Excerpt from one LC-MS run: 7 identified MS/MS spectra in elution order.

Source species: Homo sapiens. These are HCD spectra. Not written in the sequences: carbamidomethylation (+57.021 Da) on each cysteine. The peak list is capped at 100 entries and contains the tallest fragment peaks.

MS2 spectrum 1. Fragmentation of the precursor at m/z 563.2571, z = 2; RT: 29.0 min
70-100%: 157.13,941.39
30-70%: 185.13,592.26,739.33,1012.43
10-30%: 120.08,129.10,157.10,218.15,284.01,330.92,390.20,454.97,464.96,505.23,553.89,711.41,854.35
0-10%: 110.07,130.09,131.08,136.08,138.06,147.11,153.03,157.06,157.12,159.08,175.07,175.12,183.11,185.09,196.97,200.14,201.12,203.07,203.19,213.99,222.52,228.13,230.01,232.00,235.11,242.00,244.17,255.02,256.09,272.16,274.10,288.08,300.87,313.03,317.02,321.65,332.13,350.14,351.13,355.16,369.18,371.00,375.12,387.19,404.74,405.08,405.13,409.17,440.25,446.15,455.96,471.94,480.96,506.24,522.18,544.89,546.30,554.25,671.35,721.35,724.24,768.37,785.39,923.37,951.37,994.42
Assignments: {"y1 +K": 147.11, "y2 +A": 218.15, "y4 +GD": 390.20, "y5 +D": 505.23, "y6 +S": 592.26, "y7 +F": 739.33, "y8 +D": 854.35, "y9 +S": 941.39, "y10 +A": 1012.43, "b2 +LA": 185.13, "b3 +S": 272.16, "b4 +D": 387.19, "y1-H2O": 129.10, "y1-NH3": 130.09, "y2-H2O": 200.14, "y2-NH3": 201.12, "y9-H2O": 923.37, "y10-H2O": 994.42, "b4-H2O": 369.18, "a2": 157.13, "a3": 244.17, "parent-H2O++": 554.25, "internal AS-CO": 131.08, "internal AS": 159.08, "internal SD-CO": 175.07, "internal SD": 203.07, "internal FS": 235.11, "internal ASD-H2O": 256.09, "internal ASD": 274.10, "internal DGD": 288.08, "internal SDF-H2O": 332.13, "internal SDF": 350.14, "internal SDGD": 375.12, "imm. F": 120.08}
Suggested sequence: LASDFSDGDAK - 0.99
Chemical formula: C47H72N12O20
Monoisotopic mass: 1124.4986 Da

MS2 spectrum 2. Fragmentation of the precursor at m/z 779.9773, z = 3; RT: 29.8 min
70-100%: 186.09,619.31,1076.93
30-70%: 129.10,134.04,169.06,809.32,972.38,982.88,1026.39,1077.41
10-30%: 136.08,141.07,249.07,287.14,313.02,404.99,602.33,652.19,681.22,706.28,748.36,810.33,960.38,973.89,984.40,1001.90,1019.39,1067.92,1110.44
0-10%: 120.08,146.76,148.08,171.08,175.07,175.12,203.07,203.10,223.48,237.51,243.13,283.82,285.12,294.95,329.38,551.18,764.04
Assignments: {"y1 +D": 134.04, "y2 +D": 249.07, "y6": 681.22, "y7 +K": 809.32, "y8 +Y": 972.38, "y17++": 982.88, "y18++ +S": 1026.39, "y19++ +T": 1076.93, "b2 +AN": 186.09, "b3 +T": 287.14, "b18++": 1001.90, "y19-H2O++": 1067.92, "b2-NH3": 169.06, "internal DS-CO": 175.07, "internal DS": 203.07, "imm. F": 120.08, "imm. Y": 136.08}
Suggested sequence: ANTSGDFEKDDDAYKTEDSDD - 0.90
Chemical formula: C94H136N24O46
Monoisotopic mass: 2336.9041 Da

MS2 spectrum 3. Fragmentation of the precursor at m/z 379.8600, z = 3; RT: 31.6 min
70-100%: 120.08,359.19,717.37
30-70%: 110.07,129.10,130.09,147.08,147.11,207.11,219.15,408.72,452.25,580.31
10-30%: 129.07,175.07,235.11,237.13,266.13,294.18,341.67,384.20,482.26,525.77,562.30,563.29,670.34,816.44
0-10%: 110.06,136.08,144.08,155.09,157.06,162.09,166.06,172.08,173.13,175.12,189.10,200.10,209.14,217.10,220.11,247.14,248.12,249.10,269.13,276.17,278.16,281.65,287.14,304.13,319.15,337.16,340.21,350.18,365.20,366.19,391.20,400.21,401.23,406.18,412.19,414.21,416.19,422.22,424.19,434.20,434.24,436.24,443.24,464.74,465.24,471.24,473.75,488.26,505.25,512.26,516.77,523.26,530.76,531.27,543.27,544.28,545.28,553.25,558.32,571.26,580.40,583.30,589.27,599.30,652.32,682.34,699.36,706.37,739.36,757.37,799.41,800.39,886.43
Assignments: {"y1 +K": 147.11, "y2 +F": 294.18, "y4 +AS": 452.25, "y5 +Q": 580.31, "y6 +H": 717.37, "y6++": 359.19, "y7 +V": 816.44, "y7++": 408.72, "y8++ +F": 482.26, "y9++ +S": 525.77, "b2 +SS": 175.07, "b7": 757.37, "y1-H2O": 129.10, "y1-NH3": 130.09, "y2-H2O": 276.17, "y4-H2O": 434.24, "y5-H2O": 562.30, "y5-NH3": 563.29, "y5-H2O++": 281.65, "y6-H2O": 699.36, "y6-H2O++": 350.18, "y7-NH3": 799.41, "y7-NH3++": 400.21, "y8-NH3++": 473.75, "y9-H2O++": 516.77, "b2-H2O": 157.06, "b3-H2O": 304.13, "b7-H2O": 739.36, "a2": 147.08, "internal QA": 200.10, "internal SF-CO": 207.11, "internal VH-CO": 209.14, "internal SF-H2O": 217.10, "internal FV-CO": 219.15, "internal SF": 235.11, "internal VH": 237.13, "internal FV": 247.14, "internal HQ": 266.13, "internal QAS-H2O": 269.13, "internal QAS": 287.14, "internal HQA": 337.16, "internal VHQ": 365.20, "internal FVH": 384.20, "internal HQAS": 424.19, "internal SFVH": 471.24, "internal FVHQ": 512.26, "imm. H": 110.07, "imm. F": 120.08}
Suggested sequence: SSFVHQASFK - 0.99
Chemical formula: C52H76N14O15
Monoisotopic mass: 1136.5615 Da

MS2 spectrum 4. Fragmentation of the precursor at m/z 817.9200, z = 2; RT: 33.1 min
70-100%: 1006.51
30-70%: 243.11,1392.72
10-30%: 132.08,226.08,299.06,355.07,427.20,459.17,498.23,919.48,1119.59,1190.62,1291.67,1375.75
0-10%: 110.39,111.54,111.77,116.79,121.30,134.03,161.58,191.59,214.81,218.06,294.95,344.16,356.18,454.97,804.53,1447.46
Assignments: {"y9": 919.48, "y10 +S": 1006.51, "y11 +I": 1119.59, "y12 +A": 1190.62, "y13 +T": 1291.67, "y14 +T": 1392.72, "b2 +NQ": 243.11, "b3 +T": 344.16, "b2-NH3": 226.08, "b4-H2O": 427.20, "b5-H2O": 498.23}
Suggested sequence: NQTTAISTPASSEISK - 0.90
Chemical formula: C67H115N19O28
Monoisotopic mass: 1633.8159 Da

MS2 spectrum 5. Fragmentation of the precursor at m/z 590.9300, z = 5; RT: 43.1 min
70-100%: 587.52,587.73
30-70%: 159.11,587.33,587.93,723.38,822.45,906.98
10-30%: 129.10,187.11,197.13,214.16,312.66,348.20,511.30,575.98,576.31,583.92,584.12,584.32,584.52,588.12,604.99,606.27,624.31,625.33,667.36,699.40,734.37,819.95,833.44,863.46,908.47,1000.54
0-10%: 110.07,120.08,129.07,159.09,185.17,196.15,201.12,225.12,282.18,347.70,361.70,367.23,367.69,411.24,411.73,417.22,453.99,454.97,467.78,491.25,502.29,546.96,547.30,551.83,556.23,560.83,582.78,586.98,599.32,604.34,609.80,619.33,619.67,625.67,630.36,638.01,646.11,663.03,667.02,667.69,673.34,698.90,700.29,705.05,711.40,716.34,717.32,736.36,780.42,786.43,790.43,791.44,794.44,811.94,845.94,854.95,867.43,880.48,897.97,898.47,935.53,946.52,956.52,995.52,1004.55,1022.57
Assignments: {"y4": 491.25, "y5 +D": 606.27, "y6 +K": 734.37, "y6++": 367.69, "y7 +V": 833.44, "y7++": 417.22, "y8 +L": 946.52, "y11++ +TVL": 630.36, "y12++ +H": 698.90, "y14++ +GQ": 791.44, "y15++ +G": 819.95, "y15+++": 546.96, "y16++ +S": 863.46, "y16+++": 575.98, "y17++ +S": 906.98, "y17+++": 604.99, "y18++ +V": 956.52, "y18+++": 638.01, "y19+++ +S": 667.02, "y16-NH3++": 854.95, "y17-H2O++": 897.97, "y17-NH3++": 898.47, "b2-NH3": 225.12, "b5-NH3": 624.31, "b5-NH3++": 312.66, "b6-NH3": 723.38, "b6-H2O++": 361.70, "b7-NH3": 822.45, "b7-H2O++": 411.24, "b7-NH3++": 411.73, "b8-NH3": 935.53, "b8-H2O++": 467.78, "b9-NH3": 1022.57, "b9-H2O++": 511.30, "b10-H2O++": 560.83, "b11-H2O++": 604.34, "a2": 214.16, "parent-H2O^5": 587.33, "parent-NH3^5": 587.52, "internal SV-CO": 159.11, "internal SV": 187.11, "internal LS": 201.12, "imm. H": 110.07, "y15+++ isotope": 547.30, "y16+++ isotope": 576.31, "parent-NH3^5 isotope": 587.73, "parent-NH3^5 2nd isotope": 587.93, "parent-NH3^5 3rd isotope": 588.12}
Suggested sequence: QLENRVVLSVSSGGQHTVLLVKDKEQS - 0.90
Chemical formula: C126H216N38O43
Monoisotopic mass: 2949.5883 Da

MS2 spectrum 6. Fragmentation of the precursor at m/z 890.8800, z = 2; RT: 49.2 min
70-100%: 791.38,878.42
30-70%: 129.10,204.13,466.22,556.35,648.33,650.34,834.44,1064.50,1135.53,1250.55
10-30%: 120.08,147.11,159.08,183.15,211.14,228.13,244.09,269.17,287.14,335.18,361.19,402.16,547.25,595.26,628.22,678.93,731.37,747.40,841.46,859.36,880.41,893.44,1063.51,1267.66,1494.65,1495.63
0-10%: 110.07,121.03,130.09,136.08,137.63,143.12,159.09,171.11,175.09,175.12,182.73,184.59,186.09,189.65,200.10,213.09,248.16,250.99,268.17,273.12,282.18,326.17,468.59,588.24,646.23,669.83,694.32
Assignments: {"y1 +K": 147.11, "y2 +G": 204.13, "y3 +M": 335.18, "y4 +M": 466.22, "y5 +E": 595.26, "y6 +V": 694.32, "y7 +P": 791.38, "y8 +S": 878.42, "y9 +W": 1064.50, "y10 +A": 1135.53, "y11 +D": 1250.55, "y13 +DE": 1494.65, "b2 +TG": 159.08, "b3 +Q": 287.14, "b4 +D": 402.16, "b6 +ED": 646.23, "y1-H2O": 129.10, "y1-NH3": 130.09, "b6-H2O": 628.22, "internal GQ": 186.09, "internal QD": 244.09, "internal PVE": 326.17, "imm. W": 159.09}
Suggested sequence: TGQDEDAWSPVEMMGK - 0.99
Chemical formula: C74H113N19O28S2
Monoisotopic mass: 1779.7444 Da

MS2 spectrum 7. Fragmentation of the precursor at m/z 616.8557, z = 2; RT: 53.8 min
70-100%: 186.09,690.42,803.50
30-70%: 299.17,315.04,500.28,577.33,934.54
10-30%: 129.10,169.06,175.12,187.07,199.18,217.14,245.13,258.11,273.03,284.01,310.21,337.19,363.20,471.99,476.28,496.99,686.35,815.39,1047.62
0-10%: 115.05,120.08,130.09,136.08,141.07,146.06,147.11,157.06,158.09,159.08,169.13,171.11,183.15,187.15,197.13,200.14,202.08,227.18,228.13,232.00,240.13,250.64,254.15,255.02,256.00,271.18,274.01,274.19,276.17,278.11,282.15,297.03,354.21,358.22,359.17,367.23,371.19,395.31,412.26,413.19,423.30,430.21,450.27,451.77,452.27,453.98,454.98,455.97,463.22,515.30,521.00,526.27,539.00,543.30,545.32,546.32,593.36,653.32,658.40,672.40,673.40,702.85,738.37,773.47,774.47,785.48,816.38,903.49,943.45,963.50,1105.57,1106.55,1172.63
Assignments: {"y1 +R": 175.12, "y2 +T": 276.17, "y3 +S": 363.20, "y4 +L": 476.28, "y5 +T": 577.33, "y6 +L": 690.42, "y7 +L": 803.50, "y8 +M": 934.54, "y9 +L": 1047.62, "b2 +AN": 186.09, "b3 +L": 299.17, "b4 +M": 430.21, "b5 +L": 543.30, "y6-H2O": 672.40, "y7-H2O": 785.48, "b2-NH3": 169.06, "b3-NH3": 282.15, "b4-NH3": 413.19, "b5-NH3": 526.27, "a2": 158.09, "a3": 271.18, "a5": 515.30, "internal LL-CO": 199.18, "internal NL-CO": 200.14, "internal LM-CO": 217.14, "internal LL": 227.18, "internal NL": 228.13, "internal LM": 245.13, "internal LML": 358.22, "internal NLM": 359.17}
Suggested sequence: ANLMLLTLSTR - 0.99
Chemical formula: C53H97N15O16S
Monoisotopic mass: 1231.6958 Da